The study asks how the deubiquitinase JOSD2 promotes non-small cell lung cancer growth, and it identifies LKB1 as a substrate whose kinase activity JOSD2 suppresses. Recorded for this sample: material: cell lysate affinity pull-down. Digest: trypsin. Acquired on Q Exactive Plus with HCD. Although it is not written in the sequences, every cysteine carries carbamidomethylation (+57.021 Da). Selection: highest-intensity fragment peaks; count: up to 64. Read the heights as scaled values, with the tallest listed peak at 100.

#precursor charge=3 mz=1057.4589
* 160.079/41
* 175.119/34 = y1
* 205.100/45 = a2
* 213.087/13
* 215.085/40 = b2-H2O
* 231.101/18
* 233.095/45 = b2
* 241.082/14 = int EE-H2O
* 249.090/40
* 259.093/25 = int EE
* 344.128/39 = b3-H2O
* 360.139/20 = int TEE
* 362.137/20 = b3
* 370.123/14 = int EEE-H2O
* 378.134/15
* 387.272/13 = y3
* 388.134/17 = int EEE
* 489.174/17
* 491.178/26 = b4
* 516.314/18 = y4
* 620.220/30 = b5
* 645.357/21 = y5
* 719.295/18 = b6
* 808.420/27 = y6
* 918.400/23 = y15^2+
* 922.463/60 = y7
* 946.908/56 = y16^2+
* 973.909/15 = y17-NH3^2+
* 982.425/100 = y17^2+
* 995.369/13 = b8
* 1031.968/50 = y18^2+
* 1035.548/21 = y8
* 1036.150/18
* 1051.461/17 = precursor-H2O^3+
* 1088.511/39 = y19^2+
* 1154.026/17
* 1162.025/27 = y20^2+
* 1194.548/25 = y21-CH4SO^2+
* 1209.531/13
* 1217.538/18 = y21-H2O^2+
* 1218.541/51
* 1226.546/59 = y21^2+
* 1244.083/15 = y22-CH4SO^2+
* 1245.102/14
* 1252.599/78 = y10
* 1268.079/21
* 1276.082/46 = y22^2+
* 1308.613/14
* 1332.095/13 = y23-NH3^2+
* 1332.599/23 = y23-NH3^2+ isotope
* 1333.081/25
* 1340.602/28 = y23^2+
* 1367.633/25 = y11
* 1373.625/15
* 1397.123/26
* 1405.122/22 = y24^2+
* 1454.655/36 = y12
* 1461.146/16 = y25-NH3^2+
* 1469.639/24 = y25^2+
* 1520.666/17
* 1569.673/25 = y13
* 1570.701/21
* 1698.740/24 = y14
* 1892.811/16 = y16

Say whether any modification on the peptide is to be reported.
Yes - oxidation on M8 and deamidation on N17.

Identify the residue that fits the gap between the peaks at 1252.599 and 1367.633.
Difference 115.034, in line with asparagine (N) with deamidation (residue mass 115.027).

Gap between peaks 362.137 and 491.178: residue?
The residue mass of glutamate (E) is 129.043, which matches the gap of 129.041.

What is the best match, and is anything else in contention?
MTEEEVEM(+15.99)LVAGHEDSN(+0.98)GCINYEELVR (confidence 99%)

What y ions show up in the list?
y1, y3, y4, y5, y6, y7, y8, y10, y11, y12, y13, y14, y15, y16, y17, y18, y19, y20, y21, y22, y23, y24 and y25.

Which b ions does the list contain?
b2, b3, b4, b5, b6 and b8.